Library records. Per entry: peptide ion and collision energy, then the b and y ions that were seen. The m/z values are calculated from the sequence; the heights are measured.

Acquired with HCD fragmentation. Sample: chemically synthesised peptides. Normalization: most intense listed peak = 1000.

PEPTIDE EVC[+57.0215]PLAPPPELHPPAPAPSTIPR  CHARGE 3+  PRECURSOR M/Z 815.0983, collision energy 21
pic 389.1489 intensité 120 (b3)
pic 552.3140 intensité 30 (y11^2+)
pic 599.2858 intensité 30 (b5)
pic 670.3229 intensité 200 (b6)
pic 838.9596 intensité 40 (y16^2+)
pic 887.4860 intensité 1000 (y17^2+)
pic 923.0045 intensité 120 (y18^2+)
pic 979.5466 intensité 20 (y19^2+)
pic 1028.0729 intensité 290 (y20^2+)
pic 1103.6207 intensité 20 (y11)

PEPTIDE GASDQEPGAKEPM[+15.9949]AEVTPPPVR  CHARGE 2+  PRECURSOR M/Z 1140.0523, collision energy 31
pic 129.0659 intensité 30 (b2)
pic 175.1190 intensité 130 (y1)
pic 331.1248 intensité 140 (b4)
pic 371.2401 intensité 60 (y3)
pic 459.1834 intensité 90 (b5)
pic 468.2929 intensité 120 (y4)
pic 565.3456 intensité 1000 (y5)
pic 588.2260 intensité 210 (b6)
pic 666.3933 intensité 180 (y6)
pic 765.4617 intensité 160 (y7)
pic 813.3373 intensité 170 (b9)
pic 846.4429 intensité 380 (y16^2+)
pic 894.5043 intensité 100 (y8)
pic 941.4323 intensité 40 (b10)
pic 965.5414 intensité 60 (y9)
pic 974.9935 intensité 70 (y18^2+)
pic 1070.4749 intensité 330 (b11)
pic 1112.5769 intensité 30 (y10)
pic 1209.6296 intensité 390 (y11)
pic 1338.6722 intensité 170 (y12)
pic 1466.7672 intensité 80 (y13)
pic 1594.8258 intensité 50 (y15)
pic 1691.8785 intensité 90 (y16)

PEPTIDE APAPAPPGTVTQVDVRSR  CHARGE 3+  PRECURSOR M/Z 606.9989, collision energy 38
pic 169.0972 intensité 690 (b2)
pic 175.1190 intensité 50 (y1)
pic 240.1343 intensité 210 (b3)
pic 259.1639 intensité 310 (y4^2+)
pic 262.1510 intensité 40 (y2)
pic 337.1870 intensité 100 (b4)
pic 408.2242 intensité 40 (b5)
pic 517.3205 intensité 270 (y4)
pic 530.2989 intensité 20 (y9^2+)
pic 580.8228 intensité 60 (y10^2+)
pic 609.3335 intensité 210 (y11^2+)
pic 632.3475 intensité 40 (y5)
pic 657.8599 intensité 950 (y12^2+)
pic 706.3862 intensité 1000 (y13^2+)
pic 731.4158 intensité 20 (y6)
pic 741.9048 intensité 200 (y14^2+)
pic 790.4312 intensité 250 (y15^2+)
pic 825.9497 intensité 140 (y16^2+)
pic 859.4744 intensité 20 (y7)
pic 960.5149 intensité 50 (b11)
pic 1217.6597 intensité 20 (y11)
pic 1314.7124 intensité 60 (y12)

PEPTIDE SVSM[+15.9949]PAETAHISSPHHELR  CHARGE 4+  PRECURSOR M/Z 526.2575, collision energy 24
pic 187.1077 intensité 200 (b2)
pic 274.1397 intensité 30 (b3)
pic 277.6559 intensité 20 (y4^2+)
pic 288.2030 intensité 20 (y2)
pic 421.1751 intensité 30 (b4)
pic 481.7438 intensité 10 (y8^2+)
pic 528.9341 intensité 20 (y14^3+)
pic 538.2858 intensité 20 (y9^2+)
pic 554.3045 intensité 10 (y4)
pic 561.2850 intensité 1000 (y15^3+)
pic 606.8152 intensité 20 (y10^2+)
pic 610.2968 intensité 100 (y16^3+)
pic 639.3075 intensité 530 (y17^3+)
pic 692.8577 intensité 20 (y12^2+)
pic 757.3790 intensité 40 (y13^2+)
pic 792.8975 intensité 20 (y14^2+)
pic 841.4239 intensité 610 (y15^2+)

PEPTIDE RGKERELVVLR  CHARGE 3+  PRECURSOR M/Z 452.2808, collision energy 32
pic 175.1190 intensité 1000 (y1)
pic 288.2030 intensité 140 (y2)
pic 314.1879 intensité 210 (b5^2+)
pic 378.7092 intensité 110 (b6^2+)
pic 387.2714 intensité 200 (y3)
pic 435.2512 intensité 150 (b7^2+)
pic 442.7874 intensité 180 (y7^2+)
pic 484.7854 intensité 330 (b8^2+)
pic 486.3398 intensité 220 (y4)
pic 534.3196 intensité 700 (b9^2+)
pic 590.8617 intensité 390 (b10^2+)
pic 599.4239 intensité 330 (y5)
pic 599.8669 intensité 680 (y10^2+)
pic 728.4665 intensité 330 (y6)